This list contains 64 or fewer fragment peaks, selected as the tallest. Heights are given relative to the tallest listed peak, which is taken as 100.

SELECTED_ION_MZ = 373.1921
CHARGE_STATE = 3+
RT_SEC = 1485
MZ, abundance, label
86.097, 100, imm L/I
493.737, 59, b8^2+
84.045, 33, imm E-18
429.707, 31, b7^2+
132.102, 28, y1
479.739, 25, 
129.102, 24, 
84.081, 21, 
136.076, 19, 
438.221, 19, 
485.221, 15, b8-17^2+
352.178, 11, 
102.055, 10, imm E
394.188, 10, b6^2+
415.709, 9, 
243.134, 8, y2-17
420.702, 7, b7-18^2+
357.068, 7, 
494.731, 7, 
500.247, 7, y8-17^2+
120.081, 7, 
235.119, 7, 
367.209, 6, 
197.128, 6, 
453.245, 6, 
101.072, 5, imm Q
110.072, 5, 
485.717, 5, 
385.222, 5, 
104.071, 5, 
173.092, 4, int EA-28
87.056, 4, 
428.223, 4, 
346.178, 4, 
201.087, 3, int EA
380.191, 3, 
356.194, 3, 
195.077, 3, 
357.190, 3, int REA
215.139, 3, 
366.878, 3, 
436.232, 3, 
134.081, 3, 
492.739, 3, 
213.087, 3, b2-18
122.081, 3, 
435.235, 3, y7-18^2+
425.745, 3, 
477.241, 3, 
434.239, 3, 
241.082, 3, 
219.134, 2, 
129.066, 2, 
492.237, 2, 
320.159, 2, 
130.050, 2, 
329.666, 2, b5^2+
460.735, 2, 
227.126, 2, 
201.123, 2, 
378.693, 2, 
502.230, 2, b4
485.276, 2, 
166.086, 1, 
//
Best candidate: TERDREAQL
Est. probability: 0.98
Error: +1.9 ppm
Cleavages seen: 5 of 8
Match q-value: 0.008
Species: Homo sapiens

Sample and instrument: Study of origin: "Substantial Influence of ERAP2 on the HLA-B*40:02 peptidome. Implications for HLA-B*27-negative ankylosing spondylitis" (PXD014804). Species sampled: Homo sapiens. Sample conditions: strain: HMy2.C1R transfected with HLA-B*40:02; material: B lymphoblastoid cells; extract: HLA class I-bound peptides (W6/32 immunoaffinity, acid elution). Which protease was used? None; the peptides were measured undigested. Fragmentation: HCD; instrument: Q Exactive.